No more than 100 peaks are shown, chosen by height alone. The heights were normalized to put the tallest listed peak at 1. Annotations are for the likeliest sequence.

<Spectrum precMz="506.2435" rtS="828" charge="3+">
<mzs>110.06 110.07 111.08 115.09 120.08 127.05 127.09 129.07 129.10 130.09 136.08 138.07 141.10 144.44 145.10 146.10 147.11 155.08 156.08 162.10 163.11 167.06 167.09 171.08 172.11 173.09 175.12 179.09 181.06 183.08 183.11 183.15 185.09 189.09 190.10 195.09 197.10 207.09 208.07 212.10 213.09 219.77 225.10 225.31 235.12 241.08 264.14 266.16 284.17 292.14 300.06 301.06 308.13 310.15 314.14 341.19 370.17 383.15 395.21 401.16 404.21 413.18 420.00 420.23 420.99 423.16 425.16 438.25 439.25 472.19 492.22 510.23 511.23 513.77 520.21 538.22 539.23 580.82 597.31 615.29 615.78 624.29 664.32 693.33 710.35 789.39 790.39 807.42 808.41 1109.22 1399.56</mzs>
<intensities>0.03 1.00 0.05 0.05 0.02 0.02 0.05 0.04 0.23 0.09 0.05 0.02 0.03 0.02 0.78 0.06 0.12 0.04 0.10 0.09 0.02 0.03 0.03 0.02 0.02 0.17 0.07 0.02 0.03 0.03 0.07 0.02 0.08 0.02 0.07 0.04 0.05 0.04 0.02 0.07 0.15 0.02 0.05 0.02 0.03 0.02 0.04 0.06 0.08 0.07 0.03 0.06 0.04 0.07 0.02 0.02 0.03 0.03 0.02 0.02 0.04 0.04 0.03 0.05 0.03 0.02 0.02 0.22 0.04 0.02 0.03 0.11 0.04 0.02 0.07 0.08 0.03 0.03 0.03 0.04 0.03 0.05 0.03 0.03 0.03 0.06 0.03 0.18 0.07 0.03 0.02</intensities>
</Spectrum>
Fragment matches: 110.07 imm. H | 145.10 a2 | 129.10 y1-H2O | 438.25 y4 | 807.42 y8 | 173.09 b2 | 213.09 int. PD | 147.11 y1 | 130.09 y1-NH3 | 538.22 int. PDTSH | 284.17 y2 | 185.09 int. PD-CO | 292.14 int. PGH | 212.10 int. PN | 789.39 y8-H2O | 266.16 y2-H2O | 146.10 a2 iso1 | 197.10 int. SH-CO | 225.10 int. SH | 420.23 y4-H2O | 624.29 y12^2 | 111.08 imm. H iso1 | 404.21 y8^2 | 195.09 int. GH | 207.09 int. SH-H2O | 155.08 b2-H2O | 439.25 y4 iso1 | 615.29 y12-H2O^2 | 235.12 int. HP | 710.35 y7 | 370.17 int. PNGT | 167.09 int. GH-CO | 790.39 y8-H2O iso1 | 693.33 y7-NH3 | 664.32 y13-NH3^2 | 539.23 int. PDTSH iso1 | 615.78 y12-NH3^2 | 189.09 int. TS | 314.14 int. PDT | 171.08 int. TS-H2O | 395.21 y8-H2O^2 | 401.16 int. PDTS | 341.19 y3
Call: TAPDTSHPNGTPGHK
Confidence: 99%
Calculated monoisotopic mass: 1515.7066 Da | Mass error: +1.4 ppm | Intensity explained: 70% | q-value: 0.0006 | Measured neutral mass: 1515.709 Da | Cleavage: one end was not made by the enzyme

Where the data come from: Proteins were cut into peptides with trypsin. The technique used to fragment the peptides was HCD.